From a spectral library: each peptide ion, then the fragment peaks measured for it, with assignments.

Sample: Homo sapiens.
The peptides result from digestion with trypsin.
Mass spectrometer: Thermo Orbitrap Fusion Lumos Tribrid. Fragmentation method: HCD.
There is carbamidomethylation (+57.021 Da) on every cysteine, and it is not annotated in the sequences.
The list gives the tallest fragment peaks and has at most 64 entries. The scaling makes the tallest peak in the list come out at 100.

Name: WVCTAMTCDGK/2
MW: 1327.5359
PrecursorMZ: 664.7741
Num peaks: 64
110.071 7
120.080 17
127.086 7
129.102 11 y1-H2O+
130.065 19
132.080 7
133.043 15 imm. C(cam)
133.061 21
134.995 5
136.076 11
137.625 5
143.118 6
144.325 5
155.081 6
159.091 50 imm. W
170.060 21
173.092 21
178.277 29
183.148 7
186.127 26
187.070 14
187.087 15
198.809 6
202.692 6
204.098 14
204.134 22 y2+
208.109 12
213.138 23
219.149 13
229.154 6
234.089 8
240.170 8
241.133 67
258.160 100 a2+
262.086 19
268.166 7
269.128 10
283.106 8
286.155 19 b2+
301.114 8
304.128 6
310.155 9
315.111 12 CTA-H2O internal
319.161 19 y3+
325.669 7
333.124 16 CTA internal
335.171 10
377.112 8 TCD internal
447.275 9
448.256 20
476.248 8
479.191 41 y4+
500.769 8
562.227 9 y5-H2O+
580.239 41 y5+
598.311 8
647.350 26
682.614 7
711.279 21 y6+
782.314 24 y7+
883.367 19 y8+
1025.381 8 y9-H2O+
1027.477 14
1043.398 24 y9+
Assignment confidence: 0.99